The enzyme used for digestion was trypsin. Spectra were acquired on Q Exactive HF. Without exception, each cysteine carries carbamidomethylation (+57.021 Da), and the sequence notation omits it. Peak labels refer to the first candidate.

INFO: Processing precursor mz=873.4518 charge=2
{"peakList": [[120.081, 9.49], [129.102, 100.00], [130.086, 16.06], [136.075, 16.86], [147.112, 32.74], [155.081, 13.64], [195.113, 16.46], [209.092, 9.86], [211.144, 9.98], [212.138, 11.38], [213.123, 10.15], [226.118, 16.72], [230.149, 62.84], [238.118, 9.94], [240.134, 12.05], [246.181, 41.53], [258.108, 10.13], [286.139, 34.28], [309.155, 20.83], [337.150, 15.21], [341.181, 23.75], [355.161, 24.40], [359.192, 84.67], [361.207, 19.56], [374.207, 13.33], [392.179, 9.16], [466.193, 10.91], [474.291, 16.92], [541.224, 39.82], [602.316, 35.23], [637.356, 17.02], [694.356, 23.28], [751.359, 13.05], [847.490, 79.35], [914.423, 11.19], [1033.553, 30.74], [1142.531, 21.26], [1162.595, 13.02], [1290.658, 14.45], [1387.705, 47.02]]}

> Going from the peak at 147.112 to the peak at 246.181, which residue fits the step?
The separation is 99.069, consistent with valine (V) at residue mass 99.068.

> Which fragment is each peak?
129.102 → y1-18
130.086 → y1-17
136.075 → immonium Y
147.112 → y1
155.081 → PG internal
211.144 → PL internal
212.138 → b2-18
213.123 → b2-17
226.118 → PGA internal
230.149 → b2
246.181 → y2
258.108 → GAE internal
341.181 → b3-18
355.161 → EPGA internal
359.192 → b3
361.207 → y3
374.207 → PLY internal
392.179 → YLD internal
474.291 → y4
541.224 → PGAEGE internal
602.316 → PLYLD internal
637.356 → y5
694.356 → y13^2+
847.490 → y7
1033.553 → y9
1162.595 → y10
1290.658 → y12
1387.705 → y13

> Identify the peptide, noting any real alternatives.
TKEPGAEGEPLYLDVK
Reliability: 99%

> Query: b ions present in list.
b2 and b3.

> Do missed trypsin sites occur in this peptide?
1; cleavage was missed after K2.